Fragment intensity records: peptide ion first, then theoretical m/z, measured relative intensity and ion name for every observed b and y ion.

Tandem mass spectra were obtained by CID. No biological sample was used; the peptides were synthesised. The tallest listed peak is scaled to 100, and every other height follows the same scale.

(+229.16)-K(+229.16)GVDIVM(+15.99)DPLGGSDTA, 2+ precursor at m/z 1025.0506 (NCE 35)
507.2045|4 [y6+]
587.4281|9 [b1+]
620.2886|2 [y7+]
644.4496|3 [b2+]
666.8835|56 [b8++]
715.4099|10 [b9++]
717.3414|83 [y8+]
743.5180|11 [b3+]
771.9519|17 [b10++]
800.4626|15 [b11++]
828.9734|7 [b12++]
832.3683|9 [y9+]
858.5449|60 [b4+]
872.4894|7 [b13++]
930.0029|81 [b14++]
971.6290|29 [b5+]
979.4037|5 [y10+]
980.5267|13 [b15++]
1070.6974|28 [b6+]
1078.4722|3 [y11+]
1191.5562|7 [y12+]
1217.7328|13 [b7+]
1332.7598|100 [b8+]
1462.6730|2 [y15+]
1542.8966|5 [b10+]

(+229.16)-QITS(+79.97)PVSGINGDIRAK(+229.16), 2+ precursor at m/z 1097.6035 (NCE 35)
358.2288|14 [b1+]
376.2757|42 [y1+]
447.3128|3 [y2+]
471.3128|12 [b2+]
572.3605|4 [b3+]
586.8511|4 [y9++]
603.4139|5 [y3+]
630.3671|3 [y10++]
679.9013|3 [y11++]
716.4980|68 [y4+]
728.4277|6 [y12++]
739.3589|9 [b4+]
811.9269|2 [y13++]
831.5250|2 [y5+]
836.4117|6 [b5+]
862.4507|3 [y14++]
874.4507|2 [b14++]
888.5464|6 [y6+]
909.9692|67 [b15++]
935.4800|14 [b6+]
1002.5894|23 [y7+]
1022.5121|12 [b7+]
1079.5336|100 [b8+]
1115.6735|1 [y8+]
1172.6949|12 [y9+]
1192.6177|3 [b9+]
1259.7269|14 [y10+]
1306.6605|4 [b10+]
1358.7953|3 [y11+]
1363.6820|6 [b11+]
1455.8481|51 [y12+]
1478.7090|21 [b12+]
1591.7930|2 [b13+]
1622.8464|6 [y13+]
1723.8942|2 [y14+]
1818.9313|38 [b15+]
1836.9781|2 [y15+]

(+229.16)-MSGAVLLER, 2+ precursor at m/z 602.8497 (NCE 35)
175.1190|18 [y1+]
304.1616|4 [y2+]
361.2107|31 [b1+]
417.2456|6 [y3+]
448.2427|16 [b2+]
505.2642|5 [b3+]
530.3297|10 [y4+]
576.3013|28 [b4+]
629.3981|7 [y5+]
675.3697|88 [b5+]
700.4352|5 [y6+]
757.4567|21 [y7+]
788.4538|100 [b6+]
844.4887|71 [y8+]
901.5378|47 [b7+]
1030.5804|90 [b8+]

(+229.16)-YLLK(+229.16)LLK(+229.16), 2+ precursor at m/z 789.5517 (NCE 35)
376.2757|100 [y1+]
393.2336|37 [b1+]
480.3545|6 [y4++]
489.3598|62 [y2+]
506.3176|40 [b2+]
536.8965|21 [y5++]
545.3754|76 [b5++]
593.4386|58 [y6++]
601.9175|47 [b6++]
602.4438|62 [y3+]
619.4017|51 [b3+]
959.7018|62 [y4+]
976.6595|44 [b4+]
1072.7858|38 [y5+]
1089.7437|71 [b5+]
1185.8699|52 [y6+]
1202.8276|91 [b6+]

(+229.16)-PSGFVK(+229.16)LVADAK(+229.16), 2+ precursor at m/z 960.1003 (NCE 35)
376.2757|22 [y1+]
414.2550|4 [b2+]
447.3128|85 [y2+]
471.2765|5 [b3+]
537.8392|4 [b6++]
562.3398|10 [y3+]
594.3813|8 [b7++]
601.8973|3 [y7++]
618.3448|14 [b4+]
633.3769|15 [y4+]
643.9155|6 [b8++]
651.4315|3 [y8++]
679.4340|5 [b9++]
717.4133|10 [b5+]
724.9657|2 [y9++]
732.4453|13 [y5+]
736.9475|71 [b10++]
753.4764|4 [y10++]
772.4661|15 [b11++]
796.9924|2 [y11++]
845.5294|22 [y6+]
1074.6711|25 [b6+]
1187.7552|22 [b7+]
1202.7872|17 [y7+]
1286.8236|24 [b8+]
1301.8557|8 [y8+]
1357.8608|13 [b9+]
1448.9241|3 [y9+]
1472.8877|100 [b10+]
1505.9456|4 [y10+]
1543.9248|10 [b11+]
1592.9775|3 [y11+]

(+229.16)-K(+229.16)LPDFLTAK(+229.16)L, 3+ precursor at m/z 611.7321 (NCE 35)
280.7021|3 [y3++]
294.2177|3 [b1++]
350.7597|6 [b2++]
456.7996|100 [b4++]
489.3598|4 [y2+]
530.3338|9 [b5++]
560.3969|7 [y3+]
586.8758|8 [b6++]
587.4281|9 [b1+]
637.3997|5 [b7++]
661.4446|12 [y4+]
672.9182|3 [b8++]
700.5121|2 [b2+]
774.5287|5 [y5+]
912.5919|1 [b4+]
921.5970|25 [y6+]
1133.6768|4 [y8+]

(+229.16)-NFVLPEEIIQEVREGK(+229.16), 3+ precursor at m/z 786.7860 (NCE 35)
344.2131|16 [b1+]
359.7241|1 [y4++]
376.2757|3 [y1+]
409.2583|15 [y5++]
433.2972|14 [y2+]
473.7796|1 [y6++]
491.2816|25 [b2+]
537.8089|3 [y7++]
562.3398|18 [y3+]
590.3500|39 [b3+]
594.3509|3 [y8++]
650.8929|15 [y9++]
703.4340|56 [b4+]
715.4142|13 [y10++]
718.4409|3 [y4+]
779.9355|1 [y11++]
800.4868|4 [b5+]
817.5093|5 [y5+]
828.4619|100 [y12++]
885.0040|28 [y13++]
899.0090|7 [b13++]
929.5294|11 [b6+]
934.5381|38 [y14++]
946.5519|4 [y6+]
963.5303|10 [b14++]
992.0411|3 [b15++]
1008.0724|32 [y15++]
1058.5720|19 [b7+]
1074.6105|5 [y7+]
1171.6560|9 [b8+]
1187.6946|5 [y8+]
1284.7401|5 [b9+]
1300.7786|2 [y9+]
1412.7987|1 [b10+]
1429.8212|1 [y10+]
1541.8413|4 [b11+]
1655.9166|9 [y12+]
1769.0006|1 [y13+]

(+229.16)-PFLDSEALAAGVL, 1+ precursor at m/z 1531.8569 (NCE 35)
474.2914|2 [b2+]
587.3754|6 [b3+]
702.4024|45 [b4+]
789.4344|8 [b5+]
918.4770|39 [b6+]
989.5141|66 [b7+]
1102.5981|90 [b8+]
1173.6353|100 [b9+]
1244.6724|90 [b10+]
1301.6938|66 [b11+]
1400.7623|94 [b12+]

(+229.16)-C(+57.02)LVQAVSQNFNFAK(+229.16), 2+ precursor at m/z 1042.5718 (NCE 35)
376.2757|29 [y1+]
390.2009|24 [b1+]
447.3128|16 [y2+]
503.2849|39 [b2+]
594.3813|14 [y3+]
602.3533|57 [b3+]
708.4242|28 [y4+]
730.4119|58 [b4+]
741.8987|2 [y11++]
791.4330|3 [y12++]
801.4490|73 [b5+]
847.9750|3 [y13++]
855.4926|20 [y5+]
900.5175|71 [b6+]
969.5355|32 [y6+]
987.5494|20 [b7+]
1097.5941|22 [y7+]
1115.6080|13 [b8+]
1184.6261|100 [y8+]
1229.6510|15 [b9+]
1283.6946|43 [y9+]
1354.7317|43 [y10+]
1376.7194|15 [b10+]
1482.7903|37 [y11+]
1490.7623|7 [b11+]
1581.8586|18 [y12+]
1637.8307|10 [b12+]
1694.9427|8 [y13+]
1708.8678|15 [b13+]

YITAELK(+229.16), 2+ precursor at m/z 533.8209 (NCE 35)
277.1547|29 [b2+]
376.2757|100 [y1+]
378.2024|22 [b3+]
395.7472|27 [y5++]
449.2395|12 [b4+]
452.2893|3 [y6++]
489.3598|91 [y2+]
578.2820|37 [b5+]
618.4024|71 [y3+]
689.4395|31 [y4+]
691.3661|44 [b6+]
790.4872|92 [y5+]